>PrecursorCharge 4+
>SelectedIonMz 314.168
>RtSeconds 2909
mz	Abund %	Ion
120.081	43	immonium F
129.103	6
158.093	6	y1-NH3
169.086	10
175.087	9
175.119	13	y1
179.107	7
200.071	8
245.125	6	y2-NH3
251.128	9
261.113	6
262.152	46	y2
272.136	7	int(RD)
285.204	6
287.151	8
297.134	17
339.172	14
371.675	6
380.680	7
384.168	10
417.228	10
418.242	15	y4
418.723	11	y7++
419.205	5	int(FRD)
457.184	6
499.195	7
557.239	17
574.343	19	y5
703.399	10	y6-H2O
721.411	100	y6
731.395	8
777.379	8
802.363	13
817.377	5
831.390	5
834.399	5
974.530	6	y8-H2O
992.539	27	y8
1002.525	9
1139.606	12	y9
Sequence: NFRDFRGVSR - very high, 99%
Calculated monoisotopic mass: 1252.6425 Da; Matched intensity: 60%; Bond coverage: 8 of 9; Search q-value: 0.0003; Protein: Major vault protein (MVP, Q14764); Location: 234-243; Order taken from the database: G7-V8

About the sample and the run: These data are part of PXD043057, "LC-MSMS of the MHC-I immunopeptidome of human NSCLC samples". Sampled organism(s): Homo sapiens. Sample details: material: lung tumor tissue; clinical group: non-small cell lung carcinoma; extract: MHC class I immunoprecipitation (W6/32), eluted peptides. Note that the peptides were measured with no protease digestion. Acquired on orbitrap.